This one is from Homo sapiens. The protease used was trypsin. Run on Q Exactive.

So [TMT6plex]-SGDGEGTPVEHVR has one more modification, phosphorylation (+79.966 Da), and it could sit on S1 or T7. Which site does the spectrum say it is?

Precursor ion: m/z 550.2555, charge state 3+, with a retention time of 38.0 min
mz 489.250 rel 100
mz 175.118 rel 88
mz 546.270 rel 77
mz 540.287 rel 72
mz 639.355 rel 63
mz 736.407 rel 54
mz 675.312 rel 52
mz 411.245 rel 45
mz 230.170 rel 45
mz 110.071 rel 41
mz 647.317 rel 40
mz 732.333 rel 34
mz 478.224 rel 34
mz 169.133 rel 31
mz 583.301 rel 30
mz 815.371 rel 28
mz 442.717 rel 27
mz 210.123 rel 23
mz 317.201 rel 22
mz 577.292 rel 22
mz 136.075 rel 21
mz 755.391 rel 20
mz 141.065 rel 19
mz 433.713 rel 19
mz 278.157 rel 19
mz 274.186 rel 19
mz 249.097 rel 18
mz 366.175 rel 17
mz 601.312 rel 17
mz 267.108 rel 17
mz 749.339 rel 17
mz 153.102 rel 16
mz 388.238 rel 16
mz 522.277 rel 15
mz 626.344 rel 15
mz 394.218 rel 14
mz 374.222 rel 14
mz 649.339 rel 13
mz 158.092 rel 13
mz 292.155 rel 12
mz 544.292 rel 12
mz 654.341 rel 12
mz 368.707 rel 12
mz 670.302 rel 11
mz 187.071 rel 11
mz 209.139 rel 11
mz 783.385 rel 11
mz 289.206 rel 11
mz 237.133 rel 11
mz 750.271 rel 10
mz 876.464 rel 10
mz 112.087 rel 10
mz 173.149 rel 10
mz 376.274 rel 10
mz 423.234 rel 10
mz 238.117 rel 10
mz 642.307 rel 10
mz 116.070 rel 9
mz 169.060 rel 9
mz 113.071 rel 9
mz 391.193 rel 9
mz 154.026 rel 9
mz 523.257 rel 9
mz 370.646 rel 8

The modification is assigned to T7: [TMT6plex]-SGDGEGT[Phospho]PVEHVR. For b3 at 489.250, b4 at 546.270 and b5 at 675.312, T7 gives a match and placement on S1 gives none.

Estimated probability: 0.99
Interpreted peaks: y1 175.118, y2 274.186, y3 411.245, y4 540.287, y5 639.355, y6 736.407, y6++ 368.707, b1 317.201, b2 374.222, b3 489.250, b4 546.270, b5 675.312, b6 732.333, y1-NH3 158.092, y3-NH3 394.218, y4-H2O 522.277, y4-NH3 523.257, y8-H3PO4 876.464, b7-H3PO4 815.371, a1 289.206, a5 647.317, int GE-H2O 169.060, int GE 187.071, int HV-CO 209.139, int HV 237.133, int EH-H2O 249.097, int EH 267.108, int VEH 366.175, imm. H 110.071, imm. R-NH3 112.087, whole tag 230.170